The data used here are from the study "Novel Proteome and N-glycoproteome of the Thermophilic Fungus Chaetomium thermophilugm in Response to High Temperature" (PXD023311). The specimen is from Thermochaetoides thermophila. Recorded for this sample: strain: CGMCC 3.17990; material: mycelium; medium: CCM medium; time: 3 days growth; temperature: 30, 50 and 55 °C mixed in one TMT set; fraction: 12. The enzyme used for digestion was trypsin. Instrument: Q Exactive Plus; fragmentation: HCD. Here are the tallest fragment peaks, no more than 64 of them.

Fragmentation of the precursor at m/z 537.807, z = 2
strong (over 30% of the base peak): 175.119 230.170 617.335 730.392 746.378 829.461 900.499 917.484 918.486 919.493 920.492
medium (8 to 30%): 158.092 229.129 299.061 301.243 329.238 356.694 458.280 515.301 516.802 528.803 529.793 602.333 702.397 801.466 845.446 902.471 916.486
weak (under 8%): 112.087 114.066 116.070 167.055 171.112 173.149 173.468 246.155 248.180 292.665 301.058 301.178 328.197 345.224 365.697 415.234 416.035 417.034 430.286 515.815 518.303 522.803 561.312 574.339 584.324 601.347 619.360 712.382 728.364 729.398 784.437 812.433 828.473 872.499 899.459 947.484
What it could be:
* (+229.16)-VEGSQVAR	0.99
Chemical formula: C42[13C]4H80N13[15N]O15 | Calculated monoisotopic mass: 1073.6032 Da | Protein match: Large ribosomal subunit protein bL28m (CTHT_0000620, G0RYU6) | Species: Chaetomium thermophilum | Neutral mass: 1073.599 Da | Residues whose order the peaks leave open: none
Identified fragments:
mz,ion
175.12,y1
246.16,y2
345.22,y3
617.34,y6
746.38,y7
329.24,b1
458.28,b2
515.30,b3
602.33,b4
730.39,b5
829.46,b6
900.50,b7
158.09,y1-NH3
229.13,y2-NH3
328.20,y3-NH3
728.36,y7-H2O
584.32,b4-H2O
712.38,b5-H2O
812.43,b6-NH3
301.24,a1
430.29,a2
574.34,a4
702.40,a5
801.47,a6
872.50,a7
528.80,parent-H2O(2+)
171.11,int(VA)
112.09,immonium R-NH3
230.17,tag ion